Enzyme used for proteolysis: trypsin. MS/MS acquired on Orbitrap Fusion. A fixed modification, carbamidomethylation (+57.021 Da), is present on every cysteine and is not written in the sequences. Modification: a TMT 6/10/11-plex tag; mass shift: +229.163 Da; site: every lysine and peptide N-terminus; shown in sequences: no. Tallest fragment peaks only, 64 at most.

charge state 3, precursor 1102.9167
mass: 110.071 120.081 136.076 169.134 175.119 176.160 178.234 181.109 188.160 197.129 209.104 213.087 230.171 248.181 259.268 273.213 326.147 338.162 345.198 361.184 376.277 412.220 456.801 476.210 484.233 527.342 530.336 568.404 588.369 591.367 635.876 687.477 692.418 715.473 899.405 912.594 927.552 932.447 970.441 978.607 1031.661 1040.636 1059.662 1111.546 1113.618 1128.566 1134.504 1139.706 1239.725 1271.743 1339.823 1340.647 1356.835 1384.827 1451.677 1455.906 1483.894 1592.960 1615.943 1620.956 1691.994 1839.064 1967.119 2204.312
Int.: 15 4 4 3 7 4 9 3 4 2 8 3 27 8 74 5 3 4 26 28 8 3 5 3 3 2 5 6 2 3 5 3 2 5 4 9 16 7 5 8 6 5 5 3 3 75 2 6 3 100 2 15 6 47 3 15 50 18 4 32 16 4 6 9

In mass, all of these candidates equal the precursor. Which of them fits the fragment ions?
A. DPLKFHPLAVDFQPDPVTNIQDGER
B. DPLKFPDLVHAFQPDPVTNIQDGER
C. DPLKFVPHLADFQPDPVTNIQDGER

B fits best. Matching b and y ions: 14 for A, 18 for B and 14 for C.

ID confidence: 90%
Ions assigned:
b7: 1271.743
y10: 1128.566
b9: 1483.894
b8: 1384.827
b10: 1620.956
y3: 361.184
tag ion: 230.171
b1: 345.198
a10: 1592.960
int. PLKFPD: 927.552
b11: 1691.994
imm(H): 110.071
y12: 1340.647
a9: 1455.906
b4: 912.594
int. HA: 209.104
y8: 932.447
y1: 175.119
int. PLK: 568.404
a8: 1356.835
b13: 1967.119
b5^2+: 530.336
int. PLKF: 715.473
b5: 1059.662
b4^2+: 456.801
b12: 1839.064
imm(F): 120.081
int. PD: 213.087
int. PVTN: 412.220
y10-17: 1111.546
int. HAFQ: 484.233
y4: 476.210
int. HA-28: 181.109
int. PV-28: 169.134
y13-17: 1451.677
a3: 527.342
int. PV: 197.129